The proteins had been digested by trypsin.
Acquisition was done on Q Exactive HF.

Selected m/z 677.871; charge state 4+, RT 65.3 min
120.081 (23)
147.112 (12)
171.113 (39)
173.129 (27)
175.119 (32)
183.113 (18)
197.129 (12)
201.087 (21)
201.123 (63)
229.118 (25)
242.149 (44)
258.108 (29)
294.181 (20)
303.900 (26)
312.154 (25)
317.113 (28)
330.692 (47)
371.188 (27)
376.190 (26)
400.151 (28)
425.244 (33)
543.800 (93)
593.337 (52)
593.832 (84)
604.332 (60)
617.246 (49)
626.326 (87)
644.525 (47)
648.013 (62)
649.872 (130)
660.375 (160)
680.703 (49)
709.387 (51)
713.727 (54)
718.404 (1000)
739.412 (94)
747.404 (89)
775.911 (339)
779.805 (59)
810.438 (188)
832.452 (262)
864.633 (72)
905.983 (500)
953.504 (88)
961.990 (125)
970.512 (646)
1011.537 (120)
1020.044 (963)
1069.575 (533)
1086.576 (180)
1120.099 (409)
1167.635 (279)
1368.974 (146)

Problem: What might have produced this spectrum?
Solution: LGAEVTVVEFLDHIVPTLDSEIRR
P(correct): 99%

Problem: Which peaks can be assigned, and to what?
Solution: 120.081: F immonium, 171.113: b_2, 173.129: internal VT-CO, 175.119: y_1, 183.113: internal VT-H2O, 197.129: internal VP, 201.087: internal AE, 201.123: internal VT, 229.118: internal EV, 242.149: b_3, 258.108: internal GAE, 330.692: y_5^2, 371.188: b_4, 543.800: y_9^2, 593.337: y_10^2, 604.332: y_15^3, 649.872: y_11^2, 660.375: y_5, 709.387: y_12-H2O^2, 718.404: y_12^2, 775.911: y_13^2, 832.452: y_14^2, 905.983: y_15^2, 961.990: y_16-NH3^2, 970.512: y_16^2, 1011.537: y_17-NH3^2, 1020.044: y_17^2, 1069.575: y_18^2, 1086.576: y_9, 1120.099: y_19^2, 1167.635: y_10-H2O

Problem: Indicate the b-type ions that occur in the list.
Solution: b2, b3 and b4.

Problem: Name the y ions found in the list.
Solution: y1, y5, y9, y10, y11, y12, y13, y14, y15, y16, y17, y18 and y19.